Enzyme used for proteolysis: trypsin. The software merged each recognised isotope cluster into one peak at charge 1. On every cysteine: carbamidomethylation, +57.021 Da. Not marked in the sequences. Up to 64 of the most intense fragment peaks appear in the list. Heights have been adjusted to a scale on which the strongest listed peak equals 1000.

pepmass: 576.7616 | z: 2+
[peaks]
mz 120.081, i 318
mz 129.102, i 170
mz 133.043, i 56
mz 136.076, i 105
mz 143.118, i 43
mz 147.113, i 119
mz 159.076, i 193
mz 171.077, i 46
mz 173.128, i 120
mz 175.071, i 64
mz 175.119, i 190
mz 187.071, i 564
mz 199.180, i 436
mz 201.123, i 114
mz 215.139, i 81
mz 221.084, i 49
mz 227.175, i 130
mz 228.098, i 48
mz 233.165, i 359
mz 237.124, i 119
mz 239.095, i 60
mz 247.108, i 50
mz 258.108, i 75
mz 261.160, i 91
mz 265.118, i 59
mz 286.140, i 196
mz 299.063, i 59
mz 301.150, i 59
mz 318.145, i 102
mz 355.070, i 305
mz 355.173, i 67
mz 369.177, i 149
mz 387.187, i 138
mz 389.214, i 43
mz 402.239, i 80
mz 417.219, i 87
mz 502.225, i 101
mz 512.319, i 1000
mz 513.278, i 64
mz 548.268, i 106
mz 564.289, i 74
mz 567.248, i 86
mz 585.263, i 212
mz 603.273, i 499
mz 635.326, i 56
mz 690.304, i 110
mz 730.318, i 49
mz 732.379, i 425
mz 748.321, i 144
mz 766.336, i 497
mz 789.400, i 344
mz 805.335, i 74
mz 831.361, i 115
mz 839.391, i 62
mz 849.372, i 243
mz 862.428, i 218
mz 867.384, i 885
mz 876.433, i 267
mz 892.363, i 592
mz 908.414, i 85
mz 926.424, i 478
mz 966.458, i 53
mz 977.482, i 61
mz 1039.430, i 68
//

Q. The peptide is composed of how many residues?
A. Its length is 11 residues.

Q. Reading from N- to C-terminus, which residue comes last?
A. Lysine [K].

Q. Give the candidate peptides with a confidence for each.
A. LFSDGEDGGQK
Probability correct: 99%

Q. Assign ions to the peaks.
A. 147.113 is y1+ | 389.214 is y4+ | 690.304 is y7+ | 805.335 is y8+ | 892.363 is y9+ | 1039.430 is y10+ | 261.160 is b2+ | 129.102 is y1-H2O+ | 502.225 is b5-H2O+ | 233.165 is a2+ | 120.081 is immonium F

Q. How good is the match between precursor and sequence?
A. The theoretical value, m/z 576.7620, yields a relative error of -0.7 ppm.

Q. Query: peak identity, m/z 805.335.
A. m/z 805.335 is y8+: the last 8 residues (DGEDGGQK), charge 1+.

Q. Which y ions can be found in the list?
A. y1, y4, y7, y8, y9 and y10.